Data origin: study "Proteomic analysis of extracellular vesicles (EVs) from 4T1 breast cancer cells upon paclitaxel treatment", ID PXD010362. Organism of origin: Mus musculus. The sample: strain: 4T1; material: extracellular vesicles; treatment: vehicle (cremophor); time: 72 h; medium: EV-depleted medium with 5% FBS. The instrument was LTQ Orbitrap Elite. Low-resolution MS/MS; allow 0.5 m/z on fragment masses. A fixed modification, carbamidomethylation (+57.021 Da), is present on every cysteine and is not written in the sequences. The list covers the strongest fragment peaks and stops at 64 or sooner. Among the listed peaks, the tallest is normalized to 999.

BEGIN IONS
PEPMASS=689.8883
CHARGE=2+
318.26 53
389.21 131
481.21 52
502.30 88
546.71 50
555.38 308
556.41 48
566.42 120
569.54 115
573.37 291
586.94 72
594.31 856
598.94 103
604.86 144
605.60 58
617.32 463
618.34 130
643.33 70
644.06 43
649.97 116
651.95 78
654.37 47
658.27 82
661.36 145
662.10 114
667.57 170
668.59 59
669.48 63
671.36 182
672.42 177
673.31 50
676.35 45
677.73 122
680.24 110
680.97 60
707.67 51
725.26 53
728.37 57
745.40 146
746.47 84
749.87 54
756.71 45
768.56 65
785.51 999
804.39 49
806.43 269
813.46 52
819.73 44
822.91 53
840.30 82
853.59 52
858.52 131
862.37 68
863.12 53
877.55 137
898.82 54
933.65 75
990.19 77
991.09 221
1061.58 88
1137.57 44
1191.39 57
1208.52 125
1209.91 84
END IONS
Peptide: [-17.0265]-QASPNIVIALAGNK
Chance of being right: 99%
Chemical formula: C61H103N17O19
Explained intensity: 44%
Bond coverage: 7 of 13
Protein: Ras-related protein Rab-5C (Rab5c, P35278)
Protein positions: 122-135
Order taken from the database: Q1-A2, S3-N5, V7-I8, G12-K14
Peak annotations: 318.26 y3, 389.21 y4, 481.21 b5, 502.30 y5, 555.38 y6-H2O or y11++, 573.37 y6, 594.31 b6, 598.94 y12++, 669.48 y7-NH3, 676.35 b7-NH3, 680.97 p-H2O++, 768.56 y8-NH3, 785.51 y8, 806.43 b8, 877.55 b9, 1061.58 b11